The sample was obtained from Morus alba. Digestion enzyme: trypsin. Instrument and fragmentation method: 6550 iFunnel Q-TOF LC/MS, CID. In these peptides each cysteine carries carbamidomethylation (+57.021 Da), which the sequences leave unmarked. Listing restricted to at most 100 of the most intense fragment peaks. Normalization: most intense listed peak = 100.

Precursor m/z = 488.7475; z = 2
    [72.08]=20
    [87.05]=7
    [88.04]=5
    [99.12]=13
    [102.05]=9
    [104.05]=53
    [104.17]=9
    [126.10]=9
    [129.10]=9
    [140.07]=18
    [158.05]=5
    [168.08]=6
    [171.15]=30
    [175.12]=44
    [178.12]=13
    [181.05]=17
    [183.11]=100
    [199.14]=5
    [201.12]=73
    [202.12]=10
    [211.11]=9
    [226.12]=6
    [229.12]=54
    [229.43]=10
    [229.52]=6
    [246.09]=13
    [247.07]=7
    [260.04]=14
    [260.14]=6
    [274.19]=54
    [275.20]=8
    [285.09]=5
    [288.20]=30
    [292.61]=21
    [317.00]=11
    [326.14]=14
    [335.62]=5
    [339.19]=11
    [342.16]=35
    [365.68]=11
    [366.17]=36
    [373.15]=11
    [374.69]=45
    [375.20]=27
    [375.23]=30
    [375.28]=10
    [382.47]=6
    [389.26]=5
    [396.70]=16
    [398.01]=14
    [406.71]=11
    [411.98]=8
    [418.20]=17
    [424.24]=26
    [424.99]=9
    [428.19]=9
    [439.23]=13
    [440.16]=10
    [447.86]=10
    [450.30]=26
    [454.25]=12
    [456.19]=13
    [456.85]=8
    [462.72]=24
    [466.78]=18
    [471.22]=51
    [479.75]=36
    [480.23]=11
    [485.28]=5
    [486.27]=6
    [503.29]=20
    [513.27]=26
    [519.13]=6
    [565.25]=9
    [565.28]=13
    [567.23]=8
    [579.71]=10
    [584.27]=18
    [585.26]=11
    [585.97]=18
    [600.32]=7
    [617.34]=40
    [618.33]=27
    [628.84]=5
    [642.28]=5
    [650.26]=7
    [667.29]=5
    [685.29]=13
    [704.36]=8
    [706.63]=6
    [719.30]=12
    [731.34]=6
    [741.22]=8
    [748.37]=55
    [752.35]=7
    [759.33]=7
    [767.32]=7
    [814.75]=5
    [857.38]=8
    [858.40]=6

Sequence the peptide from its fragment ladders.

The uncharged mass of the precursor at m/z 488.7475 (2+) is 975.480 Da.

y series from the C-terminal end, starting value H2O + H+ (19.018):
y1 175.12: +156.10 = R
y2 274.19: +99.07 = V
y3 375.23: +101.04 = T
y4 503.29: +128.06 = Q
y5 617.34: +114.05 = N
y6 748.37: +131.03 = M
Final y -> MH+: 228.12 = tentatively D + L/I, or E + V, order unknown

These singly charged ions give only part of the sequence: {228.12}MNQTVR.

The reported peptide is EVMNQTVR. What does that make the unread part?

The gap of 228.12 is EV, calculated 228.111.
The whole peptide comes to 975.481 Da, against 975.480 measured.

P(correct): 99%
Peak assignments:
175.12: y1
274.19: y2
375.23: y3
503.29: y4
617.34: y5
748.37: y6
374.69: y6^2
229.12: b2
485.28: y4-H2O
486.27: y4-NH3
731.34: y6-NH3
366.17: y6-NH3^2
211.11: b2-H2O
456.19: b4-H2O
685.29: b6-H2O
201.12: a2
479.75: precursor-H2O^2
480.23: precursor-NH3^2
72.08: immonium V
104.05: immonium M